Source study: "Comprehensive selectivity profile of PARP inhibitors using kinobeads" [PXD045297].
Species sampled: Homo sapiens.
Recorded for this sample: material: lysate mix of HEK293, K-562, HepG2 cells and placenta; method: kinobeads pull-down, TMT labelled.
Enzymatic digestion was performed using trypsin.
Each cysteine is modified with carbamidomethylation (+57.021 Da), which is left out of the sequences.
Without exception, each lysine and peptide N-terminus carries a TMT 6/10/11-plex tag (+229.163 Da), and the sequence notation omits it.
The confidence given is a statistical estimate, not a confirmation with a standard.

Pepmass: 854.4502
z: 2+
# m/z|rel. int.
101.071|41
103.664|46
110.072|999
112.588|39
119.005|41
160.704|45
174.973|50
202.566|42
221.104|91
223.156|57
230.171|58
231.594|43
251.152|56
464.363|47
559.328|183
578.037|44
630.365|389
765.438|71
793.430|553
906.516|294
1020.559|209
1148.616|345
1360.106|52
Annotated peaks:
101.071: imm Q
110.072: imm H
223.156: internal HL-CO
230.171: intact tag
251.152: internal HL
559.328: b3
630.365: b4
765.438: a5
793.430: b5
906.516: b6
1020.559: b7
1148.616: b8
Best match: SLEAYLNQHLSGF (very high, 99%)
Modified residues: only the fixed ones | Calculated mass: 1706.8831 Da | Error: +1.6 ppm | Bond coverage: 6 of 12 | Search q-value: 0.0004 | Source protein: Acyl-CoA dehydrogenase family member 11 (ACAD11, Q709F0) | Location: 24-36 | Species: Homo sapiens | Neutral mass: 1706.886 Da | Termini: one end was not made by the enzyme